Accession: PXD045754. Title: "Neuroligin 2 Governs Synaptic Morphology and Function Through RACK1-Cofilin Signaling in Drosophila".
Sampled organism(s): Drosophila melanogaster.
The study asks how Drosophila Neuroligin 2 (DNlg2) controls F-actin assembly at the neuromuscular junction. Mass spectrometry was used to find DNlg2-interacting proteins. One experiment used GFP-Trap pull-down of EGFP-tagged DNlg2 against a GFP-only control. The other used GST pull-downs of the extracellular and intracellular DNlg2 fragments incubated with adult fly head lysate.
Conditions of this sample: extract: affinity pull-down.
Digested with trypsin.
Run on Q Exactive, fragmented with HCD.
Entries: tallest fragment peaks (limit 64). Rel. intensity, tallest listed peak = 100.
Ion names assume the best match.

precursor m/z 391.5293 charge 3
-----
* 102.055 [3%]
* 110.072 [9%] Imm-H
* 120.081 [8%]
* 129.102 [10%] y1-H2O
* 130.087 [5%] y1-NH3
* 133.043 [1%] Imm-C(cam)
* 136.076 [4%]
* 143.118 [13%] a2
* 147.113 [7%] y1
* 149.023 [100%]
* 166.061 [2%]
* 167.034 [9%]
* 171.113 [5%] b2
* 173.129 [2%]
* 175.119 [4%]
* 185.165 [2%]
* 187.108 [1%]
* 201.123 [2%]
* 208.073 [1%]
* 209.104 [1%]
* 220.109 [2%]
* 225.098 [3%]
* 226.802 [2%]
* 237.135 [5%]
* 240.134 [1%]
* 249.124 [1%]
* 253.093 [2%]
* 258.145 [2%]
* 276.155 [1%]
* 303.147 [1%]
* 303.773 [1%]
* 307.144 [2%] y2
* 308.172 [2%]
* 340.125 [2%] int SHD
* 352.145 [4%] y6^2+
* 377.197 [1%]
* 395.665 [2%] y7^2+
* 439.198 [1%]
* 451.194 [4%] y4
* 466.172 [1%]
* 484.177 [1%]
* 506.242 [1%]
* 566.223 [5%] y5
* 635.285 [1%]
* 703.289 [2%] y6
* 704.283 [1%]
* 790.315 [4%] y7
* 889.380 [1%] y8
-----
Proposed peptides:
1. LGIVSHDGSC(cam)K, 0.99
PTMs: carbamidomethylation on C10
Calculated mass: 1171.5656 Da
Error: +0.4 ppm
Intensity explained: 31%
Bond coverage: 8 of 10
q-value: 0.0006
Protein: Fatty acid synthase (FASN2, M9PB21)
Residues: 221-231
Measured neutral mass: 1171.566 Da
Order not fixed by the main ion series: L1-G2, G8-S9